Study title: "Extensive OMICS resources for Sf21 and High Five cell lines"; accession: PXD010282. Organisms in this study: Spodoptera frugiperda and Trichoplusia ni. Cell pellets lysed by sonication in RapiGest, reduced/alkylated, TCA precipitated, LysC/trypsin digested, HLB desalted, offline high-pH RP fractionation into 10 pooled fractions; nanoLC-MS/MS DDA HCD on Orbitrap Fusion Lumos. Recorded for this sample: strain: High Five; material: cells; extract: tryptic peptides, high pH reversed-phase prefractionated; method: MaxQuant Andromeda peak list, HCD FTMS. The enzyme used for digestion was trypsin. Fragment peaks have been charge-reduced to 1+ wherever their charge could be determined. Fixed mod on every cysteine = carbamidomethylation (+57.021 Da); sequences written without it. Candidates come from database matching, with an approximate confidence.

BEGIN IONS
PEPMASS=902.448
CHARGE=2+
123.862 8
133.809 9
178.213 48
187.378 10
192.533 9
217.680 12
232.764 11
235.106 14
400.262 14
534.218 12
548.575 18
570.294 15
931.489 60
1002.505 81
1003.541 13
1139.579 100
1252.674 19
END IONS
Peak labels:
* 931.49 = y8
* 1002.51 = y9 +A
* 1139.58 = y10 +H
* 570.29 = y10^2
* 1252.67 = y11 +L
* 235.11 = b2 +SF
* 534.22 = b5-H2O
Plausible peptides:
  SFESTLHAGINTELER | 90%
Modified residues: none; Calculated monoisotopic mass: 1802.8799 Da; Bonds covered: 5 of 15; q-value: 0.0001; Source protein: Gamma-tubulin complex component 3 homolog isoform X1 (LOC113492718, A0A7E5VCX4); Taxon: Trichoplusia ni; Precursor neutral mass: 1802.881 Da; Residues whose order the peaks leave open: S1-F2, E3-T5, G9-R16